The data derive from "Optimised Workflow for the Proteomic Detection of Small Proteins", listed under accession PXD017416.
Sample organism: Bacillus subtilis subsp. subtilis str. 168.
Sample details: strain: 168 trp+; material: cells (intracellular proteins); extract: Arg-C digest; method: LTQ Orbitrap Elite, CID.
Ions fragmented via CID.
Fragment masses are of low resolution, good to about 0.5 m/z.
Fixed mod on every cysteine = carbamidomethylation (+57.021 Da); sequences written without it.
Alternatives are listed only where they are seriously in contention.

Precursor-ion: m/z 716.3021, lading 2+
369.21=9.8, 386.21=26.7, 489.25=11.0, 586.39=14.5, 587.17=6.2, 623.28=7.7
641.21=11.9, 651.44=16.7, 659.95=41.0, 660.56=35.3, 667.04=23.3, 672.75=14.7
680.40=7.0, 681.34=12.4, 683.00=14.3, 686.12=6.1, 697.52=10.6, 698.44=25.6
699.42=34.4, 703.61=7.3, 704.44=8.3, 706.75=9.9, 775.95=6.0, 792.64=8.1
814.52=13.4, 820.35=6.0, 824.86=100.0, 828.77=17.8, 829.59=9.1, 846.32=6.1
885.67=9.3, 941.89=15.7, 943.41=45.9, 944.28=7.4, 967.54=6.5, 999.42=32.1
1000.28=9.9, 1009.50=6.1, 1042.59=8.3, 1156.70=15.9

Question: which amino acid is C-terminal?
Lysine, symbol K.

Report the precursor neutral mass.
Neutral mass = 2 × (m/z − 1.00728) = 1430.590 Da.

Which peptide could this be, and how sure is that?
#1 DCNVEDLYEFK (0.99)

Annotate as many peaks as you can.
y7	943.41
y5	699.42
y9	1156.70
y4	586.39
y6	814.52
y5-H2O	681.34
b4	489.25
y8	1042.59
y7 13C	944.28
b7	846.32
b8	1009.50

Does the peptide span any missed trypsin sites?
Count: 0.